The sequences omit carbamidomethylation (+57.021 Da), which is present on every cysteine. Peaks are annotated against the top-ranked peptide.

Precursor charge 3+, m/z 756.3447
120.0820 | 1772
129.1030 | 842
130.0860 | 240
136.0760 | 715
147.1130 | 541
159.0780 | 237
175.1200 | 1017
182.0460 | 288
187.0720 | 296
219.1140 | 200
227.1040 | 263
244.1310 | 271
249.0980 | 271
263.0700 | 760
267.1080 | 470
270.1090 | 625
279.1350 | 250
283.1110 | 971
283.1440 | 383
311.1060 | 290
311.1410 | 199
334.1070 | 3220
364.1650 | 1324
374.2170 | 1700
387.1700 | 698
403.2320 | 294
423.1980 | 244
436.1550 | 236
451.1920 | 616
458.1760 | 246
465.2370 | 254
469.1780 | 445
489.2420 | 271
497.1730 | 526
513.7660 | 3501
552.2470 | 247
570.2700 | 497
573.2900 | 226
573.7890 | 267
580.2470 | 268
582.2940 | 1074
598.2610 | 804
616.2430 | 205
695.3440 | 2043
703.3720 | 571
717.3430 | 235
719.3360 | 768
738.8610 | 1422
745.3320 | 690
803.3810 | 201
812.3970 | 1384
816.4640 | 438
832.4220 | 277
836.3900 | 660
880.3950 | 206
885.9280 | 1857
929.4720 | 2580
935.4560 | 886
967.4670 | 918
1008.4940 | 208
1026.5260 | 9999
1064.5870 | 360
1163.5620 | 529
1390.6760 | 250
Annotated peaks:
175.12  y1 +R
374.22  y3 +AQ
489.24  y4 +D
719.34  y6 +TE
832.42  y7 +L
929.47  y8 +P
465.24  y8++
1026.53  y9 +P
513.77  y9++
582.29  y10++ +H
695.34  y12++ +PE
738.86  y13++ +S
812.40  y14++ +F
885.93  y15++ +F
967.47  y16++ +Y
187.07  b2 +AD
334.11  b3 +M[+15.9949]
497.17  b4 +Y
573.29  y10-H2O++
573.79  y10-NH3++
803.38  y14-H2O++
270.11  b3-CH4SO
159.08  a2
469.18  a4
227.10  int PE
249.10  int EH-H2O
263.07  int DM[+15.9949]
267.11  int EH
283.11  int M[+15.9949]Y-CO
283.14  int YF-CO
311.11  int M[+15.9949]Y
311.14  int YF
364.17  int PEH
451.19  int SPEH
458.18  int M[+15.9949]YF
120.08  immonium F
136.08  immonium Y
Call: ADM[+15.9949]YFFSPEHPPLTEDAQR
Posterior probability: 0.99
Mods: oxidation on M3; Molecular formula: C101H143N25O33S; Monoisotopic mass: 2266.0001 Da; Error: +5.4 ppm; Intensity explained: 80%; Bond coverage: 14 of 18; Measured neutral mass: 2266.012 Da; Order taken from the database: A1-D2, P8-E9, T14-E15, A17-Q18

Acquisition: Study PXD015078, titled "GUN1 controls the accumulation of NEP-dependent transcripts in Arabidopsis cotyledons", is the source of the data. Organism: Arabidopsis thaliana. Sample conditions: strain: Col-0; genotype: wild type; material: seedlings (cotyledons); treatment: none (no lincomycin); time: 6 days after sowing; extract: soluble protein fraction. Proteins were cut into peptides with trypsin. Instrument = Q Exactive.